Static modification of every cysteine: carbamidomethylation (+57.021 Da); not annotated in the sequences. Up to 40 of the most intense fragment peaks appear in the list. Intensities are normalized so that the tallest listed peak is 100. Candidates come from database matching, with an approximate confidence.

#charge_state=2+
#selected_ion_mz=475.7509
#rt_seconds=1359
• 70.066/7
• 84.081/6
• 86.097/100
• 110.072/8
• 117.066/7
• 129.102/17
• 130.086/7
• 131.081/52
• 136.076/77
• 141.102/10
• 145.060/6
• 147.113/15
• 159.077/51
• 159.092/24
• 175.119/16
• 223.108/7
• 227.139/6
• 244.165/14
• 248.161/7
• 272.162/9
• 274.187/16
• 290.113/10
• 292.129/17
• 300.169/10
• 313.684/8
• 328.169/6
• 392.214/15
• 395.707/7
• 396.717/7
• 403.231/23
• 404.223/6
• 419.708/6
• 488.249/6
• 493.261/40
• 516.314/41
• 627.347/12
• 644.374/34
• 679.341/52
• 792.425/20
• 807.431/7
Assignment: SALWTSGTK (confidence 0.99)
PTMs: none
Elemental formula: C42H67N11O14
Bonds covered: 6 of 8
Taxon: Psylliodes chrysocephalus
Ion assignments: immonium K-NH3 84.081, immonium L/I 86.097, y1-H2O 129.102, y1-NH3 130.086, a2 131.081, y1 147.113, b2 159.077, immonium W 159.092, a3 244.165, y2 248.161, b3 272.162, int LW 300.169, y4 392.214, y7²⁺ 396.717, int LWTS 488.249, y5 493.261, y6 679.341, y7 792.425
Probably mixed in: GSYQIEVR/2 at m/z 476.25, with b2 145.060, y1 175.119, y2 274.187, y3 403.231, y4 516.314, y5 644.374, y6 807.431

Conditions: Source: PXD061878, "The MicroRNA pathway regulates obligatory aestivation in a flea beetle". Sample: Psylliodes chrysocephalus. Recorded for this sample: material: whole body, adult females (pool of 4). Digestion was done with trypsin. How were the spectra acquired? On Q Exactive, using HCD.